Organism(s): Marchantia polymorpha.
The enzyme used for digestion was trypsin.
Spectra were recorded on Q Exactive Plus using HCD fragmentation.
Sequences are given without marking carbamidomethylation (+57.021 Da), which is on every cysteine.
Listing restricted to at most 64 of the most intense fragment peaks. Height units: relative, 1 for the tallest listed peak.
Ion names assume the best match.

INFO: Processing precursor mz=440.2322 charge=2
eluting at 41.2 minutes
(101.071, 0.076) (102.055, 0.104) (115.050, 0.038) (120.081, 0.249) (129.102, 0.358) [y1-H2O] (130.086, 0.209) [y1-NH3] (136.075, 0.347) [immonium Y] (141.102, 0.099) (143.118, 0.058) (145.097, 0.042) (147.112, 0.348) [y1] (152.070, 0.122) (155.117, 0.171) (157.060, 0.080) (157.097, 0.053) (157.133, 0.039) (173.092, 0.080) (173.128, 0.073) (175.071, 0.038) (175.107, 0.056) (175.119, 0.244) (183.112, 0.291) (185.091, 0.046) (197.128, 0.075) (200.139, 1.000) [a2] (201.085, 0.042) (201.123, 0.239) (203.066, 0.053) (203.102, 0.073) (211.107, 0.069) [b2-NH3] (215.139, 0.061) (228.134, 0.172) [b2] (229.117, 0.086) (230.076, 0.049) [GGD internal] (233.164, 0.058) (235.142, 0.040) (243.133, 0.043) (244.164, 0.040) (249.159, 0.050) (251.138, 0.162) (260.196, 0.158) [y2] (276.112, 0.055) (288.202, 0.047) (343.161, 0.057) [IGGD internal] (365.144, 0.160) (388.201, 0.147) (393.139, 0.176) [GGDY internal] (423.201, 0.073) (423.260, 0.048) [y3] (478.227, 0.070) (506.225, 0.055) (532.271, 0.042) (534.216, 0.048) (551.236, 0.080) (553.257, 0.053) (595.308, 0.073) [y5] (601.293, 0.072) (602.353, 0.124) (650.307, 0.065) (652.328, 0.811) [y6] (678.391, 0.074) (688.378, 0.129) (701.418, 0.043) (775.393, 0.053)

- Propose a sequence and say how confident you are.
  1. NIGGDYIK 99%